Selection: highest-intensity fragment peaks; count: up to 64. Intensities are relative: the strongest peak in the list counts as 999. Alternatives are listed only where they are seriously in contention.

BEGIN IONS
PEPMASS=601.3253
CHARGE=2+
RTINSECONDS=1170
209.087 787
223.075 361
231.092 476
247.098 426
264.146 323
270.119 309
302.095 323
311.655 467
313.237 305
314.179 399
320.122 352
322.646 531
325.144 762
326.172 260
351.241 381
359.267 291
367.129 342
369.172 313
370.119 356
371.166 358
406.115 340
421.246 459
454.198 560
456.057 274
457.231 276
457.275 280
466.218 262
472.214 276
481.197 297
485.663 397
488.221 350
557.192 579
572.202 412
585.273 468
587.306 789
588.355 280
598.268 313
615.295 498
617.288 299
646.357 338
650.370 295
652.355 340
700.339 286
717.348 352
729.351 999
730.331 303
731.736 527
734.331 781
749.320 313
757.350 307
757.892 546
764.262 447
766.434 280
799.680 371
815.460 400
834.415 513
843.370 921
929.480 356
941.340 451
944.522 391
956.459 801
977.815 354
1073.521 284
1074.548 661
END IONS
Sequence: KEEEVNNLVK [98%]
Calculated monoisotopic mass: 1200.6350 Da | Intensity explained: 21% | Cleavages seen: 6 of 9 | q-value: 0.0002 | From protein: Peroxisomal trans-2-enoyl-CoA reductase (Pecr, Q9WVK3) | Protein's organism: Rattus norvegicus | Order taken from the database: K1-E2, E4-V5, V9-K10
Annotation: 359.267 -> y3+; 815.460 -> y7+; 944.522 -> y8+; 615.295 -> b5+; 729.351 -> b6+; 843.370 -> b7+; 956.459 -> b8+; 369.172 -> b3-H2O+; 598.268 -> b5-NH3+; 587.306 -> a5+

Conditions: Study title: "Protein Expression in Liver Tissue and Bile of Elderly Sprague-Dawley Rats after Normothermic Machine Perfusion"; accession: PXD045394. Species: Rattus norvegicus. The sample: strain: Sprague-Dawley; material: liver tissue. Digestion of the proteins employed trypsin. Instrument used: impact II.